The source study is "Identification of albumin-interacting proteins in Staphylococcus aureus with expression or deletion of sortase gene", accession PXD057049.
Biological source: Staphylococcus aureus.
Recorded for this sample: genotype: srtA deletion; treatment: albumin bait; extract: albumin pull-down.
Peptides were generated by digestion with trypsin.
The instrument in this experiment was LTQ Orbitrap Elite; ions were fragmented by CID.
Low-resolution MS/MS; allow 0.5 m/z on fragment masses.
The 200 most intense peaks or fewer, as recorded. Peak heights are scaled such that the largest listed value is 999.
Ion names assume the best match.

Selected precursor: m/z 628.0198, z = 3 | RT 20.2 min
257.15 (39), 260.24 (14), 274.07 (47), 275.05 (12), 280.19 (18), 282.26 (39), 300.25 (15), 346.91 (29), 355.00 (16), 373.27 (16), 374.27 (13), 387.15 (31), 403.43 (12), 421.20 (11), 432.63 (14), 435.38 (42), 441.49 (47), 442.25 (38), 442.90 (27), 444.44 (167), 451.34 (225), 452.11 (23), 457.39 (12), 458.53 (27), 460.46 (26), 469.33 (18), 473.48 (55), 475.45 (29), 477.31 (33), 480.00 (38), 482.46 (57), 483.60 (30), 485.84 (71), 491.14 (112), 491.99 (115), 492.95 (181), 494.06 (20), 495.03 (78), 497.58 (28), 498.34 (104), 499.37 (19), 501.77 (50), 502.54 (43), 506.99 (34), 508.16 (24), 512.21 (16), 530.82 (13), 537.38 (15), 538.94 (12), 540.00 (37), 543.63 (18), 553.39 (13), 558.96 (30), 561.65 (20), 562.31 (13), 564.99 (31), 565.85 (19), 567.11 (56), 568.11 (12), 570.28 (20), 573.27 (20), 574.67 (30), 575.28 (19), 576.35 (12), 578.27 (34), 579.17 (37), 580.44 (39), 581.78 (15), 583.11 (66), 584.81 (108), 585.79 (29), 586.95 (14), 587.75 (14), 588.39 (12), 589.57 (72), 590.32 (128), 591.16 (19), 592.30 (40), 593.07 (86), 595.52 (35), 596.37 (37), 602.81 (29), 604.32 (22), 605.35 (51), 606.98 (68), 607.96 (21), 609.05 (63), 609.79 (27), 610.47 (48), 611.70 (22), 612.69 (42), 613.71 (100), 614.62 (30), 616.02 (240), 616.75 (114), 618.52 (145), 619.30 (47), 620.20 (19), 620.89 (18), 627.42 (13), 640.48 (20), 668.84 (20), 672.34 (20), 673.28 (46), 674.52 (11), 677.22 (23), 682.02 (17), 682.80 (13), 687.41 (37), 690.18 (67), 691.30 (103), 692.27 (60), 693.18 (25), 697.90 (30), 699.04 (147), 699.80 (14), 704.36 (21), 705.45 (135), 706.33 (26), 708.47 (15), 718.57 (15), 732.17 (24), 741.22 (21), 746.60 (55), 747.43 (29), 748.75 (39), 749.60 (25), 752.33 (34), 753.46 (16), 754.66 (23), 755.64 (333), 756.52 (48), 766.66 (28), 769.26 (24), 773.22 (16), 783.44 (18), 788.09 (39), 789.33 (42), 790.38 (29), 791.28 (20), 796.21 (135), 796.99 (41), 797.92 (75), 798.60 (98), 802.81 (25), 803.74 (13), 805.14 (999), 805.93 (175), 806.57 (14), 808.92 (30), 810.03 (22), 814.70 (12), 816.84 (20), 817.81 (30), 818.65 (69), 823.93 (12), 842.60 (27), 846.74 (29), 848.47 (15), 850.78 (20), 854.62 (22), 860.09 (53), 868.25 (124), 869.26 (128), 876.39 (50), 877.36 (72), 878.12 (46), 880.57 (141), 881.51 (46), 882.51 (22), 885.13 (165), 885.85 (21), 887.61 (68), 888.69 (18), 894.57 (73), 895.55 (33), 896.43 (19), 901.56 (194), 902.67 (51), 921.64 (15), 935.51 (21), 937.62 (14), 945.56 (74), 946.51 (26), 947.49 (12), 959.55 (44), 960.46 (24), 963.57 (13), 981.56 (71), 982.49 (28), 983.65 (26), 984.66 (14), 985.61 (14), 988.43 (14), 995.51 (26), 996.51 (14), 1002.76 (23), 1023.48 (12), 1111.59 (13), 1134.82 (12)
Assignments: 475.45 -> y4, 618.52 -> y5, 705.45 -> y6, 901.56 -> y8, 451.34 -> y8++, 699.04 -> y12++, 755.64 -> y13++, 805.14 -> y14++, 885.13 -> y15++, 752.33 -> b6, 880.57 -> b7, 981.56 -> b8, 491.14 -> b8++, 492.95 -> y9-H2O++, 796.21 -> y14-H2O++, 706.33 -> y6 13C, 753.46 -> b6 13C, 881.51 -> b7 13C, 902.67 -> y8 13C, 982.49 -> b8 13C
Peptide: LC[Carbamidomethyl]VLHEKTPVSE[Methyl]KVTK - about even; else LC[Carbamidomethyl]VLHE[Methyl]KTPVSEKVTK - less likely; else LC[Carbamidomethyl]VLHEKTPVSEK[Methyl]VTK - less likely
The fragments leave the site open.
Measured neutral mass: 1881.038 Da